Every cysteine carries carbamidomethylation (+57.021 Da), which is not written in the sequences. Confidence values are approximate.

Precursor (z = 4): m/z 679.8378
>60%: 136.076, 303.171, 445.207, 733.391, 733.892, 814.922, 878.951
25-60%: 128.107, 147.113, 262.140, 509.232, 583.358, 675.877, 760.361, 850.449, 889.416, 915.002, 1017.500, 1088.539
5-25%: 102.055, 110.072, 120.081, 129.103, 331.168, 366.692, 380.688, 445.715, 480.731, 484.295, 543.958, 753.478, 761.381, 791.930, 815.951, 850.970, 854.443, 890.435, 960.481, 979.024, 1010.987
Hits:
  (ac)-IFRDGEEAGAYDGPRTADGIVSHLK (90%)
Modified residues: acetylation on the N-terminus | Formula: C118H182N34O40 | Calculated monoisotopic mass: 2715.3253 Da | Measured neutral mass: 2715.322 Da | Residues whose order the peaks leave open: I1-F2, R3-E6, G13-I20, S22-L24
Peak labels: y1 at 147.113; y4 at 484.295; y5 at 583.358; y13++ at 675.877; y14++ at 733.391; y15++ at 814.922; y16++ at 850.449; y17++ at 878.951; b2 at 303.171; b6 at 760.361; b6++ at 380.688; b7 at 889.416; b7++ at 445.207; b8++ at 480.731; b9++ at 509.232; y1-H2O at 129.103; a1 at 128.107; immonium E at 102.055; immonium H at 110.072; immonium F at 120.081; immonium Y at 136.076; y14++ isotope at 733.892

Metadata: The sample was sourced from Homo sapiens. Enzyme: trypsin. Which fragmentation method? HCD.